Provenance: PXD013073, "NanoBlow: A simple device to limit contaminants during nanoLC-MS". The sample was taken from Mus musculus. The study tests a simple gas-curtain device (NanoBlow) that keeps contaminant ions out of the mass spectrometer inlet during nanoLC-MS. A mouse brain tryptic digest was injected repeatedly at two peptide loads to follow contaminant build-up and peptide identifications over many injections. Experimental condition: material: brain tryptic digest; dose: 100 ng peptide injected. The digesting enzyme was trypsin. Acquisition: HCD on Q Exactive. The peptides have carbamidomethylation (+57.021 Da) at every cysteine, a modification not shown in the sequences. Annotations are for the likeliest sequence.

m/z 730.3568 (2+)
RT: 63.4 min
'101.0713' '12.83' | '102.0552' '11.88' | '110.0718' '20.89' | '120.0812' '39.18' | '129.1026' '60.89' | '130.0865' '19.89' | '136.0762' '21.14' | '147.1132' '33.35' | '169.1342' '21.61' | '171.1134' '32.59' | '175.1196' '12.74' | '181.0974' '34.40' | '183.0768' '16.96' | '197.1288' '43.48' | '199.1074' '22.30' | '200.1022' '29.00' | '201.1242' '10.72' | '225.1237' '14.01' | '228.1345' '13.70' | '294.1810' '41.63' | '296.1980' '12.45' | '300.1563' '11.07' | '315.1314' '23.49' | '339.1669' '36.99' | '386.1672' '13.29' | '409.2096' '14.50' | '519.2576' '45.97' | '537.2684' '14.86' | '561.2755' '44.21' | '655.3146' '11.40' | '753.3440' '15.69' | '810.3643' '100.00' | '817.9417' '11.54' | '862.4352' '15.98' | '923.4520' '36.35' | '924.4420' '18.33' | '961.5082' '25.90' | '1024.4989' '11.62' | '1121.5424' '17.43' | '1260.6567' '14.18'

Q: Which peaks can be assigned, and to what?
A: y1 +K at 147.11, y2 +F at 294.18, y3 +D at 409.21, y6 +SQE at 753.34, y7 +G at 810.36, y8 +L at 923.45, y9 +T at 1024.50, y10 +P at 1121.54, y10(2+) at 561.28, b2 +(pyro)-QI at 225.12, b3 +N at 339.17, b5 +PT at 537.27, y1-H2O at 129.10, y1-NH3 at 130.09, b5-H2O at 519.26, a2 at 197.13, int LG at 171.11, int PT-H2O at 181.10, int PT at 199.11, int IN at 228.13, Q immonium at 101.07, E immonium at 102.06, F immonium at 120.08

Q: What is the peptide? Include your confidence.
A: (pyro)-QINPTLGSQEDFK - 99%

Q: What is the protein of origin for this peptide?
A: Amino acid transporter heavy chain SLC3A2 (Slc3a2, P10852), residues 172 to 184.

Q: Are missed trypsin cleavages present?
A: Zero missed sites.

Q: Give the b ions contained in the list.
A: b2, b3 and b5.

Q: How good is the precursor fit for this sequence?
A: m/z calculated: 730.3568. Resulting error: 0.0 ppm.